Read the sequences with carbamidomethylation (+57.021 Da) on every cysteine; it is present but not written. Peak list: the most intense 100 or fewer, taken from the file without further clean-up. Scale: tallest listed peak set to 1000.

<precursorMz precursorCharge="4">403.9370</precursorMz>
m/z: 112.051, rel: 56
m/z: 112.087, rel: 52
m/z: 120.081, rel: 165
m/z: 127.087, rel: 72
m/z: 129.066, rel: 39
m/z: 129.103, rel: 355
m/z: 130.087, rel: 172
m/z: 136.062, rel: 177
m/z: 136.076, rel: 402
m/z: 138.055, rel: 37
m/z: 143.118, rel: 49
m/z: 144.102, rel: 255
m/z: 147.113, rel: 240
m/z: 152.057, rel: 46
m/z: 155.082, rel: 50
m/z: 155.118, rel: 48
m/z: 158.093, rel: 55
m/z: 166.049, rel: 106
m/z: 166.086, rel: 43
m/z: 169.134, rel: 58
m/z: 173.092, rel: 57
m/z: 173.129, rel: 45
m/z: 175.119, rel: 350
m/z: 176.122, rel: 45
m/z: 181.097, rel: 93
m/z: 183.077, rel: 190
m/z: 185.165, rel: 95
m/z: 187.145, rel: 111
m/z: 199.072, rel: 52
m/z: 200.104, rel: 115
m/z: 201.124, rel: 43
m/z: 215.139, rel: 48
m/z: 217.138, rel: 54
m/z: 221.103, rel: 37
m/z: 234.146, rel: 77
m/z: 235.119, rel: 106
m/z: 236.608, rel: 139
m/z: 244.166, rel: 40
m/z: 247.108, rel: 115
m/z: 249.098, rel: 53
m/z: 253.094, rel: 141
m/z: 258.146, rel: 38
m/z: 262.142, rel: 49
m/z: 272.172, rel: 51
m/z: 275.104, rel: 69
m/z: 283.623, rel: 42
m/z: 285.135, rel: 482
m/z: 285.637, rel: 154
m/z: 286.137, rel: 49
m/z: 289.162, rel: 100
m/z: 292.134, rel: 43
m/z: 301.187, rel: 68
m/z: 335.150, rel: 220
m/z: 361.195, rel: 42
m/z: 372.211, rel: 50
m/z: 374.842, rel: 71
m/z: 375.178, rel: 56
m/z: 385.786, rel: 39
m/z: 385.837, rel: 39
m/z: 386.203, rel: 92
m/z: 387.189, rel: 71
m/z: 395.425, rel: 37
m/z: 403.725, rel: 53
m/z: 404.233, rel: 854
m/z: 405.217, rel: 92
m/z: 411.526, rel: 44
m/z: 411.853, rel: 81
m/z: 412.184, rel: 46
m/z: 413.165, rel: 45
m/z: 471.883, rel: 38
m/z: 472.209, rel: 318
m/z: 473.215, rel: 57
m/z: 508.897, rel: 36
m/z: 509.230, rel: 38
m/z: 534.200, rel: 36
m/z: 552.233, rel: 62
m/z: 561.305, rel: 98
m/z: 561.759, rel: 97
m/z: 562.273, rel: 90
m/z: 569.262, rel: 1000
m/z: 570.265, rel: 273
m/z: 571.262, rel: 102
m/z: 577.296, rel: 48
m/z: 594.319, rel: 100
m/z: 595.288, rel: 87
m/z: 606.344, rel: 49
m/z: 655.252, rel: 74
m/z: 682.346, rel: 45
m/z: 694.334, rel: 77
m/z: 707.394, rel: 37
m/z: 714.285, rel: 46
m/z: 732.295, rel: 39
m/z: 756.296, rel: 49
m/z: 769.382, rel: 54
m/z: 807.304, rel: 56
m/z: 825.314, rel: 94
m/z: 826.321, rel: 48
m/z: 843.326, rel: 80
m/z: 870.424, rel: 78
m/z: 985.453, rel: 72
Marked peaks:
* 175.12 = y1 +R
* 335.15 = y2 +C
* 472.21 = y3 +H
* 236.61 = y3 2+
* 569.26 = y4 +P
* 285.14 = y4 2+
* 682.35 = y5 +L
* 769.38 = y6 +S
* 870.42 = y7 +T
* 985.45 = y8 +D
* 561.76 = y9 2+ +H
* 374.84 = y9 3+
* 471.88 = y11 3+ +YQ
* 200.10 = b2 +AQ
* 158.09 = y1-NH3
* 552.23 = y4-NH3
* 183.08 = b2-NH3
* 173.13 = internal SL-CO
* 201.12 = internal SL
* 235.12 = internal PH
* 253.09 = internal HD
* 112.09 = imm(R-NH3)
* 136.08 = imm(Y)
* 176.12 = y1 13C
* 285.64 = y4 2+ 13C
* 286.14 = y4 2+ 13C2
* 375.18 = y9 3+ 13C
* 473.22 = y3 13C
* 570.27 = y4 13C
Shortlist:
1. AQYQHDTSLPHCR (near certain)
Calculated mass: 1611.7212 Da | Share of listed intensity explained: 44% | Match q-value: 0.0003 | Organism: Homo sapiens | Order not shown by the fragments: A1-Q2, Y3-Q4

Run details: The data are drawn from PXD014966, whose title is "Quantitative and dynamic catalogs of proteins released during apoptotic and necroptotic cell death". Taxonomy: Homo sapiens. The study maps proteins released by human myeloid cells undergoing TNF-induced apoptosis or necroptosis using label-free proteomics in time-course experiments. These runs are total proteomes of cells treated with vehicle, a caspase inhibitor, or TNF plus a SMAC mimetic for 1 to 7 hours. Proteins were subjected to digestion with trypsin. Method used for fragmentation: HCD.